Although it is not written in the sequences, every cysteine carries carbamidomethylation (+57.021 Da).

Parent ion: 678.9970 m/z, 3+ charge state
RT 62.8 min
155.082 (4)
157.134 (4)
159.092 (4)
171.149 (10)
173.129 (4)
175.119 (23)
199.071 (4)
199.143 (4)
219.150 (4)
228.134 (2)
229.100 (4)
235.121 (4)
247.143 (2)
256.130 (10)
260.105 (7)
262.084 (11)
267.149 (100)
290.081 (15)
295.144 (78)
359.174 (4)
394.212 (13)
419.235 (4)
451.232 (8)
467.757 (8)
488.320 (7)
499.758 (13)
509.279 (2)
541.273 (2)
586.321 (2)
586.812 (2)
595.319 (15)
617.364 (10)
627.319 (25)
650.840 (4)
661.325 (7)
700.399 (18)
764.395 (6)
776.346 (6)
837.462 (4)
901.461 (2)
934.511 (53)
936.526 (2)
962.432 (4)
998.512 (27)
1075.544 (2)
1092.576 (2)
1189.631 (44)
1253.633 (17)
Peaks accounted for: y1 = 175.119, y4 = 488.320, y5 = 617.364, y6 = 764.395, y7 = 901.461, y7^2 = 451.232, y8 = 998.512, y8^2 = 499.758, y11 = 1253.633, y11^2 = 627.319, b2 = 295.144, b3 = 394.212, y6-CH4SO = 700.399, y7-CH4SO = 837.462, y7-CH4SO^2 = 419.235, y8-CH4SO = 934.511, y8-CH4SO^2 = 467.757, y9-H2O^2 = 541.273, y10-CH4SO = 1092.576, y11-CH4SO = 1189.631, y11-CH4SO^2 = 595.319, a2 = 267.149, int(PG) = 155.082, int(VV-CO) = 171.149, int(VV) = 199.143, int(FV-CO) = 219.150, int(PH) = 235.121, int(FV) = 247.143, int(PGT) = 256.130, int(VC) = 260.105, int(CE-CO) = 262.084, int(CE) = 290.081, int(VVC) = 359.174
Proposed peptides: {"FFVVCEPGTPHM[Oxidation]ESLLR": "99%"}
Formula: C91H139N23O26S2
Mass error: -0.6 ppm
Share of listed intensity explained: 92%
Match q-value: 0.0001
Neutral mass: 2033.969 Da
Order taken from the database: V4-E6, P7-T9, S14-L16

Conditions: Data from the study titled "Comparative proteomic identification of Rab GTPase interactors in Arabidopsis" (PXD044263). The sample was sourced from Arabidopsis thaliana. Sample conditions: strain: Col-0; material: roots; treatment: naphthyl acetic acid; dose: 5 µM; time: 3 days after treatment (17 days growth); medium: 0.3x Murashige and Skoog, 1% sucrose, liquid; extract: anti-GFP co-immunoprecipitation of crosslinked microsomes. Protease used: trypsin. The mass spectrometer used for acquisition was Q Exactive.